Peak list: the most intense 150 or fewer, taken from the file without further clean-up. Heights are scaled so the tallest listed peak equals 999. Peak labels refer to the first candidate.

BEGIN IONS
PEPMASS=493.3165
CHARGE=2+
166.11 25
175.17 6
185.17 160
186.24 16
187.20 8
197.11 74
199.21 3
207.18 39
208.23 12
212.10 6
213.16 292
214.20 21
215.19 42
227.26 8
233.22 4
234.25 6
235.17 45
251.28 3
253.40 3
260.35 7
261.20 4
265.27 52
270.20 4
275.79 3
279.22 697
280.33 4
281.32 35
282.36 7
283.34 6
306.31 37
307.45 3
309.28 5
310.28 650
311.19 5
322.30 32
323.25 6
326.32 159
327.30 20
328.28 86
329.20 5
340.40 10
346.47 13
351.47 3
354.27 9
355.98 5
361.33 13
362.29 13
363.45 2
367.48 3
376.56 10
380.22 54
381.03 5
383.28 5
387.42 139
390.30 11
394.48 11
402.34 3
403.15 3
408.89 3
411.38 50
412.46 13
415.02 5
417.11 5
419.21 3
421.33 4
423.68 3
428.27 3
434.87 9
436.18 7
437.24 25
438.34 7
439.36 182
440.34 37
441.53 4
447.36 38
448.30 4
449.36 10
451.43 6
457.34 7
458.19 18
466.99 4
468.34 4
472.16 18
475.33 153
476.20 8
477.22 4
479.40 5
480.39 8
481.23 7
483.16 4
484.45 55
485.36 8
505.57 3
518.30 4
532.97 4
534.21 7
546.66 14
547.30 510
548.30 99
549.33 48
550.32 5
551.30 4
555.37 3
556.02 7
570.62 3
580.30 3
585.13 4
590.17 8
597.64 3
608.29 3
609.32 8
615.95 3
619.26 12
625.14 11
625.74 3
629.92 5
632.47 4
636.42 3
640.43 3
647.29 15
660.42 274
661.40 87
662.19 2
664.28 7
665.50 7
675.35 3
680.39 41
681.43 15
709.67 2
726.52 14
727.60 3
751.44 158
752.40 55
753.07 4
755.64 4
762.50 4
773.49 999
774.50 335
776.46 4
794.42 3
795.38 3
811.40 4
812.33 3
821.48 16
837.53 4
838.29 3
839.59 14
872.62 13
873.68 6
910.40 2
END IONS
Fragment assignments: 185.17 (a2); 213.16 (b2); 265.27 (y5-H2O++); 326.32 (b3); 387.42 (y7++); 411.38 (a4); 439.36 (b4); 440.34 (b4 isotope); 484.45 (prec-H2O++); 547.30 (y5); 548.30 (y5 isotope); 660.42 (y6); 661.40 (y6 isotope); 773.49 (y7); 774.50 (y7 isotope)
Candidates: {"LVILGETIK": "firm"}
Mods: none
Elemental formula: C46H84N10O13
Theoretical neutral mass: 984.6219 Da
Measured neutral mass: 984.618 Da

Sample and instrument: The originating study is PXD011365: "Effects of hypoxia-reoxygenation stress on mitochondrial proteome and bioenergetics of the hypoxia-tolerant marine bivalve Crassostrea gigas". This one is from Magallana gigas. Proteolysis: trypsin. Fragment m/z values are accurate only to about 0.5.